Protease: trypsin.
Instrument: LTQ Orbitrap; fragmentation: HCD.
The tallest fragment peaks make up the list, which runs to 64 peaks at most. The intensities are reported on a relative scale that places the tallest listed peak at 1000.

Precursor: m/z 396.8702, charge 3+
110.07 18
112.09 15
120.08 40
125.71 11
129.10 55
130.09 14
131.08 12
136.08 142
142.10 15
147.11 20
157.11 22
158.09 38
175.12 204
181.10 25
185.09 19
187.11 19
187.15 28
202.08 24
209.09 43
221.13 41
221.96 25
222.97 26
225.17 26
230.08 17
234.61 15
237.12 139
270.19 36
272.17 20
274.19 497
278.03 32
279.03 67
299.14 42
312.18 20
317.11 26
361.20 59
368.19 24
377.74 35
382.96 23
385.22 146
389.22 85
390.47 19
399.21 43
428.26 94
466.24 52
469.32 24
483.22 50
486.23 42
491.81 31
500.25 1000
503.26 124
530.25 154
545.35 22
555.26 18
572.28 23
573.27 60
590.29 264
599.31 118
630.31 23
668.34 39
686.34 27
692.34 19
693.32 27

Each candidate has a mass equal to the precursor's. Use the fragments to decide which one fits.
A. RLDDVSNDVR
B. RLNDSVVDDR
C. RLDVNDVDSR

A
Compare the matched b and y ions: 9 for A, 2 for B and 3 for C.

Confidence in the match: confident, 99%
Annotated peaks:
mz,ion
112.09,Imm-R-NH3
157.11,y1-H2O
158.09,y1-NH3
175.12,y1
187.11,VS internal
202.08,SN internal
230.08,ND internal
270.19,b2
274.19,y2
317.11,SND internal
368.19,b3-NH3
385.22,b3
389.22,y3
483.22,b4-NH3
486.23,y4-NH3
500.25,b4
503.26,y4
572.28,y5-H2O
573.27,y5-NH3
590.29,y5
599.31,b5
668.34,b6-H2O